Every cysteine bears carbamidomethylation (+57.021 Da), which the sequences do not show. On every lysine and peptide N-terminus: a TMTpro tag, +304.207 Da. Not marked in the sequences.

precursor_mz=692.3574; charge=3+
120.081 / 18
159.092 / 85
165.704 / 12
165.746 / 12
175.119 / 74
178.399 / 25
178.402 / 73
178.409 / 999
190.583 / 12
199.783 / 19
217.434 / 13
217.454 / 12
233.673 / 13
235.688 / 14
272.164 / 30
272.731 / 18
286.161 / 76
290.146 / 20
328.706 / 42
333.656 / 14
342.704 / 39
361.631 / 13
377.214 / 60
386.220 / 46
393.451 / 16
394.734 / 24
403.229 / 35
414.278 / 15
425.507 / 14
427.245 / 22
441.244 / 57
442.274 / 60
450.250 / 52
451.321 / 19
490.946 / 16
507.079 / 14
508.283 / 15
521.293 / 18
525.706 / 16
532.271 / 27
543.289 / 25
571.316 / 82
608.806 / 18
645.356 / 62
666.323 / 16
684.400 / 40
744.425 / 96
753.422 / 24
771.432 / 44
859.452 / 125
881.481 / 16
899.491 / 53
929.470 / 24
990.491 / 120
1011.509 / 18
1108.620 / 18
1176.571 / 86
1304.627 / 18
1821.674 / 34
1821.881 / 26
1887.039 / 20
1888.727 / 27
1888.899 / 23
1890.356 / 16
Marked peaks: Imm-W 159.092 | y1 175.119 | b2++ 286.161 | y2 290.146 | b3++ 342.704 | b4-H2O++ 377.214 | b4++ 386.220 | y3 403.229 | a1 414.278 | b5-H2O++ 441.244 | b1 442.274 | b5++ 450.250 | y4 532.271 | b6++ 543.289 | b2 571.316 | b7++ 608.806 | y5 645.356 | b8++ 666.323 | b3 684.400 | y6 744.425 | b4-H2O 753.422 | b4 771.432 | y7 859.452 | b5-H2O 881.481 | b5 899.491 | y8 990.491 | y9 1176.571 | y10 1304.627
Peptide matches:
1. HELSQWMDVLEIDR - 99%
PTMs: only the fixed ones | Chemical formula: C85[13C]7H144N22[15N]2O28S | Calculated monoisotopic mass: 2074.0478 Da | Matched intensity: 46% | Bonds covered: 13 of 13 | Organism: Homo sapiens | Residues whose order the peaks leave open: none

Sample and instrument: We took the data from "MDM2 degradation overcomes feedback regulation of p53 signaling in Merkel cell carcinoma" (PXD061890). This sample is of Homo sapiens origin. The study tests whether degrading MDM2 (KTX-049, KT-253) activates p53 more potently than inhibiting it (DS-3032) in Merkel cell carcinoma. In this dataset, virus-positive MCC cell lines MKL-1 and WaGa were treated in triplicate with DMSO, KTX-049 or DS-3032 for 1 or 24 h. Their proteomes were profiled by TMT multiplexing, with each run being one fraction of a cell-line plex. Cleaved with trypsin. Fragmentation by HCD; spectra measured on Orbitrap Fusion Lumos.